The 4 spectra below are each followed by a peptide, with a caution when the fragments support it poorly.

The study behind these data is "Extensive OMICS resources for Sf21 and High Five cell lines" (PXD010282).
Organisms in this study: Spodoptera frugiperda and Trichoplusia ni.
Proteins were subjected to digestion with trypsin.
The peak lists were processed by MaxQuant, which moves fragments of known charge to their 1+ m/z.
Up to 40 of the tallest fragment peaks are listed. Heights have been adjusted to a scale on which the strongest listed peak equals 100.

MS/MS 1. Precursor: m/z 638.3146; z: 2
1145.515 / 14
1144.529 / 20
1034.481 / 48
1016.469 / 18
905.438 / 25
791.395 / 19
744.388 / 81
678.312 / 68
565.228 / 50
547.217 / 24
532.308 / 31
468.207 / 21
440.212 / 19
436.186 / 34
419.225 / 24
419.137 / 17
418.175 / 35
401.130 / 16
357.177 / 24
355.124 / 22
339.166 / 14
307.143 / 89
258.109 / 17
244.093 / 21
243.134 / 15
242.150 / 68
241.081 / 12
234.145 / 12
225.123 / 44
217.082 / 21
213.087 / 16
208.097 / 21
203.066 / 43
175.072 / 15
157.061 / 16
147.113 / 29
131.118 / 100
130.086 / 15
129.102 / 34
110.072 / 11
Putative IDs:
1) LQENILEEC(cam)K: confident
Mods: carbamidomethylation on C9
Calculated monoisotopic mass: 1274.6177 Da
Backbone bonds with an ion: 8 of 9
Residues whose order the peaks leave open: L1-Q2
Marked peaks: 129.102 y1-H2O, 130.086 y1-NH3, 147.113 y1, 225.123 b2-NH3, 242.150 b2, 243.134 internal-LE, 244.093 internal-EN, 258.109 internal-QE, 307.143 y2, 339.166 internal-ENI-H2O, 357.177 internal-ENI, 418.175 y3-H2O, 436.186 y3, 468.207 b4-NH3, 547.217 y4-H2O, 565.228 y4, 678.312 y5, 791.395 y6, 905.438 y7, 1016.469 y8-H2O, 1034.481 y8, 1144.529 y9-H2O, 1145.515 y9-NH3

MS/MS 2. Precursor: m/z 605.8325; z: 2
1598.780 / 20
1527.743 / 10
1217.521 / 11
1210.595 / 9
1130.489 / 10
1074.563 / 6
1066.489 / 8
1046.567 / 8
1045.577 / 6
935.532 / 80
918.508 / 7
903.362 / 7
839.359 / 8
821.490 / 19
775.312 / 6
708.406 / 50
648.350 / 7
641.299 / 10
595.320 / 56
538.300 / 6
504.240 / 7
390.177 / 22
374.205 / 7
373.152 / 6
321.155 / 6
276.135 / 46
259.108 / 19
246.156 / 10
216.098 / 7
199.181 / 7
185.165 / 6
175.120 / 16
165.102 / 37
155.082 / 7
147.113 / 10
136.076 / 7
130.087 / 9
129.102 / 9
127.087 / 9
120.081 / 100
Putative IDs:
1) FQNLLGTVYR: confident
Mods: none
Calculated monoisotopic mass: 1209.6506 Da
Backbone bonds with an ion: 6 of 9
Residues whose order the peaks leave open: F1-Q2, T7-Y9
Marked peaks: 120.081 immonium F, 136.076 immonium Y, 175.120 y1, 259.108 b2-NH3, 276.135 b2, 321.155 y2-NH3, 373.152 b3-NH3, 390.177 b3, 538.300 y4, 595.320 y5, 708.406 y6, 821.490 y7, 918.508 y8-NH3, 935.532 y8, 1045.577 y9-H2O, 1046.567 y9-NH3

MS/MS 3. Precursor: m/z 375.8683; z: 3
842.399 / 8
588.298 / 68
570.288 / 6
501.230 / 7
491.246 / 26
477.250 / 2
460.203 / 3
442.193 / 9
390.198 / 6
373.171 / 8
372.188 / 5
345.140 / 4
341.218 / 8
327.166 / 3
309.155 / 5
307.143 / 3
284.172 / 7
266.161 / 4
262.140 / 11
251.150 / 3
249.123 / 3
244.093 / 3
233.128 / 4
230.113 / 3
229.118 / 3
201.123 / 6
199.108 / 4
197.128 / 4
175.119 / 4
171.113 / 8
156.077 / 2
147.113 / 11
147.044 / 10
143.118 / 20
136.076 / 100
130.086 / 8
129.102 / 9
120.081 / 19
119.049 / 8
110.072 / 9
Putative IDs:
1) LGLSDNEIHK: likely
Marked peaks: 110.072 immonium H, 129.102 y1-H2O, 130.086 y1-NH3, 143.118 a2, 147.113 y1, 171.113 b2, 266.161 y2-H2O, 284.172 y2, 842.399 y7

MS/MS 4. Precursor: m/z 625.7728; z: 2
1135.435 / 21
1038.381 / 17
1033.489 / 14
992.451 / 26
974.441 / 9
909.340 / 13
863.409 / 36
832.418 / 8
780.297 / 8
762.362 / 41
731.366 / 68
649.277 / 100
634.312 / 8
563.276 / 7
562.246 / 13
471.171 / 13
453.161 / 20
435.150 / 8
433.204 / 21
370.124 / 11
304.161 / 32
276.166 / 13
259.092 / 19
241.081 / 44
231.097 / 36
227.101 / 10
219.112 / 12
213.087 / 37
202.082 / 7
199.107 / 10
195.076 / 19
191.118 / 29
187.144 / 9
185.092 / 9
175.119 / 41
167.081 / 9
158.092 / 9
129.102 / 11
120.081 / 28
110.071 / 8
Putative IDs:
1) EEETLSEEER: confident
Mods: none
Calculated monoisotopic mass: 1249.5310 Da
Backbone bonds with an ion: 8 of 9
Residues whose order the peaks leave open: none
Marked peaks: 158.092 y1-NH3, 175.119 y1, 231.097 a2, 241.081 b2-H2O, 259.092 b2, 304.161 y2, 370.124 b3-H2O, 433.204 y3, 471.171 b4-H2O, 562.246 y4, 649.277 y5, 762.362 y6, 863.409 y7, 974.441 y8-H2O, 992.451 y8